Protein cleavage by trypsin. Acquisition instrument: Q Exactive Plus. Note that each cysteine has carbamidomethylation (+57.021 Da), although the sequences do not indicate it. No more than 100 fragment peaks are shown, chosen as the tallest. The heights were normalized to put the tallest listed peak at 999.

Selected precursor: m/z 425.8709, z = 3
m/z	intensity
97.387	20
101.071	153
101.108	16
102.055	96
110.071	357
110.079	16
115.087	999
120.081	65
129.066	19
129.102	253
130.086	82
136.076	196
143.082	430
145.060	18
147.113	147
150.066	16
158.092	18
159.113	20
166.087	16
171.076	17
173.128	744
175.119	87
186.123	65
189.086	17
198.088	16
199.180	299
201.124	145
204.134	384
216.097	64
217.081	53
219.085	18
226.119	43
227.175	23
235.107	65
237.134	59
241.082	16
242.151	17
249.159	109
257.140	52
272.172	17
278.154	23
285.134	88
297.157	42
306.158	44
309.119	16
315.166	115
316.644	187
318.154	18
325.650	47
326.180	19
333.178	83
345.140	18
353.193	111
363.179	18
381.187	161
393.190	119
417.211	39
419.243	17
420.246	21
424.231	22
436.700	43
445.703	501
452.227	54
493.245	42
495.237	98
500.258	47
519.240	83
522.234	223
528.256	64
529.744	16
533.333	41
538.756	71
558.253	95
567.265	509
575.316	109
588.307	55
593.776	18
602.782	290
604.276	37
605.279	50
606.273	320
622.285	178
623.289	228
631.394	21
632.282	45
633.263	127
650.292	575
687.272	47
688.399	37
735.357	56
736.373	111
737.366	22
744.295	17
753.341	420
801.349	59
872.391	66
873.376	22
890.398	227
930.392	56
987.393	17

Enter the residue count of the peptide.
13 residues.

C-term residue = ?
Lysine, i.e. K.

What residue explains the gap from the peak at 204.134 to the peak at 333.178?
The gap amounts to 129.044; the matching residue is glutamate (E) at residue mass 129.043.

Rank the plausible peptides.
AAGSVHFSGEEGK - 99%

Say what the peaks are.
y1 at 147.11, y2 at 204.13, y3 at 333.18, y5 at 519.24, y6 at 606.27, y7 at 753.34, y8 at 890.40, y8++ at 445.70, y9++ at 495.24, y10++ at 538.76, y11++ at 567.27, y12++ at 602.78, b2 at 143.08, y1-H2O at 129.10, y1-NH3 at 130.09, y2-H2O at 186.12, y3-H2O at 315.17, y8-H2O at 872.39, y8-NH3 at 873.38, y8-H2O++ at 436.70, y10-H2O++ at 529.74, y12-H2O++ at 593.78, a2 at 115.09, AG-CO internal at 101.07, AG internal at 129.07, GS internal at 145.06, AGS-H2O internal at 198.09, AGS internal at 216.10, FS internal at 235.11, VH internal at 237.13, HF-CO internal at 257.14, HF internal at 285.13, GSVH internal at 381.19, imm. K at 101.11, imm. E at 102.06, imm. H at 110.07, imm. F at 120.08

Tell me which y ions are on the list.
y1, y2, y3, y5, y6, y7, y8, y9, y10, y11 and y12.